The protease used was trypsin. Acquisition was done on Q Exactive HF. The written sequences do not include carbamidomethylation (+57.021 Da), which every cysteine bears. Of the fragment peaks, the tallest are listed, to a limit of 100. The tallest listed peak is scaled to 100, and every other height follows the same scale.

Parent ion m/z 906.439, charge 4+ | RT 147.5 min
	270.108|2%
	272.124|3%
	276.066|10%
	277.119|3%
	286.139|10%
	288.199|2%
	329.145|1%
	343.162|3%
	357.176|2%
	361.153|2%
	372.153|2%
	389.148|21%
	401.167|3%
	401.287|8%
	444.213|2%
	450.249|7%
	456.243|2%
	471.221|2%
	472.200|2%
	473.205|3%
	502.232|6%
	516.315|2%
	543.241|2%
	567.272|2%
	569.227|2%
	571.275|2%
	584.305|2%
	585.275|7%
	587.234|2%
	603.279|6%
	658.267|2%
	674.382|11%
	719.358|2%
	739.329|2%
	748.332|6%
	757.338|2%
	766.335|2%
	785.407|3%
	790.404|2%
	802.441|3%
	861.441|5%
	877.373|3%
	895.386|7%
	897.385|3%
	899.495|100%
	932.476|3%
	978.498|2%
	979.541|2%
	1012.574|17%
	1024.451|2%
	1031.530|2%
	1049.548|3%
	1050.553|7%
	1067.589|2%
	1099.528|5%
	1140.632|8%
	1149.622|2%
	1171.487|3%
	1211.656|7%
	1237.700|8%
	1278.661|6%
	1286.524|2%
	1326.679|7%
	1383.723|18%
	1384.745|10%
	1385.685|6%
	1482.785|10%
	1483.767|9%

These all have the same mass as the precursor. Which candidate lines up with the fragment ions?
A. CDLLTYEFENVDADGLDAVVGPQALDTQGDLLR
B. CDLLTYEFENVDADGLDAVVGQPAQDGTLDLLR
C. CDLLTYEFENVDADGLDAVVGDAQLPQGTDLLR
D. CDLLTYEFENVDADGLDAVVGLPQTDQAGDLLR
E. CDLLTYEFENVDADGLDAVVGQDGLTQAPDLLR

Choose C, CDLLTYEFENVDADGLDAVVGDAQLPQGTDLLR. The number of matched b and y ions is 14 for A, 13 for B, 20 for C, 13 for D and 13 for E.

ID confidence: 99%
Matched peaks:
272.124	int(VGD)
276.066	b2+
277.119	int(EF)
286.139	int(VDA)
288.199	y2+
329.145	int(NVD)
343.162	int(ENV)
357.176	int(ADGL)
361.153	a3+
372.153	int(GDAQ)
389.148	b3+
401.167	int(VDAD)
401.287	y3+
450.249	y8++
502.232	b4+
516.315	y4+
585.275	b5-H2O+
603.279	b5+
674.382	y6+
748.332	b6-H2O+
766.335	b6+
785.407	y7-NH3+
802.441	y7+
877.373	b7-H2O+
895.386	b7+
899.495	y8+
932.476	y18-NH3++
1012.574	y9+
1024.451	b8-H2O+
1140.632	y10+
1171.487	b9+
1211.656	y11+
1326.679	y12+
1383.723	y13+
1482.785	y14+